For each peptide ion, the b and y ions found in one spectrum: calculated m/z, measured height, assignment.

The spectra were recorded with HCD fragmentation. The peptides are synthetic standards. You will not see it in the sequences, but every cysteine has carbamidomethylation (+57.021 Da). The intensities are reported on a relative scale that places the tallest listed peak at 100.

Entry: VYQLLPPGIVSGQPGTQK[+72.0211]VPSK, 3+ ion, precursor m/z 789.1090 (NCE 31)
147.113 71 y1+
234.145 9 y2+
263.139 9 b2+
331.198 100 y3+
391.198 58 b3+
430.266 7 y4+
504.282 25 b4+
507.285 25 y9++
617.366 23 b5+
630.382 8 y5+
714.419 1 b6+
758.441 1 y6+
826.454 6 y16++
859.488 3 y7+
868.493 5 b8+
874.981 41 y17++
916.510 9 y8+
981.577 4 b9+
1013.563 71 y9+
1080.645 2 b10+
1133.626 3 y21++
1198.643 5 y11+
1285.675 3 y12+
1352.757 1 b13+
1384.743 5 y13+

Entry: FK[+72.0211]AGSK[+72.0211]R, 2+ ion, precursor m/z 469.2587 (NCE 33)
175.119 10 y1+
348.192 10 b2+
375.235 1 y2+
395.725 7 y6++
419.229 3 b3+
462.267 2 y3+
476.250 2 b4+
519.289 28 y4+
590.326 100 y5+
790.442 16 y6+

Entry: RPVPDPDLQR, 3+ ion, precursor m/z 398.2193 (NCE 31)
175.119 69 y1+
177.118 2 b3++
208.634 3 y3++
225.645 2 b4++
254.161 41 b2+
303.178 20 y2+
314.674 57 y5++
353.230 88 b3+
416.262 43 y3+
420.714 20 y7++
450.282 7 b4+
531.289 58 y4+
565.309 100 b5+
628.341 73 y5+
743.368 8 y6+
777.389 2 b7+

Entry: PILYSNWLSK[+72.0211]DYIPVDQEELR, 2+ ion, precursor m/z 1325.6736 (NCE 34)
175.119 66 y1+
211.144 48 b2+
288.203 22 y2+
324.228 20 b3+
674.347 68 y5+
789.374 16 y6+
874.446 26 b7+
985.495 100 y8+
1098.579 22 y9+
1261.642 31 y10+

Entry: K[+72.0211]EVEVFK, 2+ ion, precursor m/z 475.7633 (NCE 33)
147.113 100 y1+
294.181 94 y2+
330.166 67 b2+
393.250 35 y3+
429.234 36 b3+
522.292 21 y4+
558.277 36 b4+
621.361 75 y5+
657.345 10 b5+
750.403 63 y6+

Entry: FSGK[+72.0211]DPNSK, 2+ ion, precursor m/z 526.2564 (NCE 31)
147.113 25 y1+
234.145 37 y2+
235.108 35 b2+
292.129 1 b3+
348.188 6 y3+
380.695 4 y6++
409.206 6 y7++
445.241 100 y4+
452.722 9 y8++
492.245 3 b4+
560.267 28 y5+
607.272 8 b5+
704.325 1 b6+
760.384 7 y6+
817.405 61 y7+
904.437 53 y8+

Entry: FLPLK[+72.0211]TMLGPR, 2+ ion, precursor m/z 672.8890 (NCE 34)
175.119 21 y1+
261.160 11 b2+
272.172 6 y2+
329.193 14 y3+
358.213 3 b3+
437.744 2 y7++
442.277 11 y4+
494.286 4 y8++
542.813 74 y9++
573.318 11 y5+
674.365 52 y6+
874.482 75 y7+
987.566 34 y8+
1084.618 100 y9+

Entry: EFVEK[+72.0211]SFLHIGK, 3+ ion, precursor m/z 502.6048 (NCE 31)
147.113 100 y1+
159.113 21 y3++
204.134 77 y2+
277.118 17 b2+
317.218 45 y3+
357.719 11 y6++
401.235 18 y7++
454.277 30 y4+
470.227 5 b7++
501.293 69 y8++
505.229 6 b4+
526.769 5 b8++
565.814 18 y9++
567.361 37 y5+
615.348 36 y10++
714.430 61 y6+
792.377 1 b6+
801.462 63 y7+
1001.578 13 y8+

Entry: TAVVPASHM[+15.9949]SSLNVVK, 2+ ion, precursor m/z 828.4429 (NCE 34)
147.113 71 y1+
173.092 72 b2+
246.181 18 y2+
272.160 21 b3+
371.229 22 b4+
539.319 100 b6+
559.287 26 y10++
755.390 32 b15++
763.410 30 b8+
1117.567 86 y10+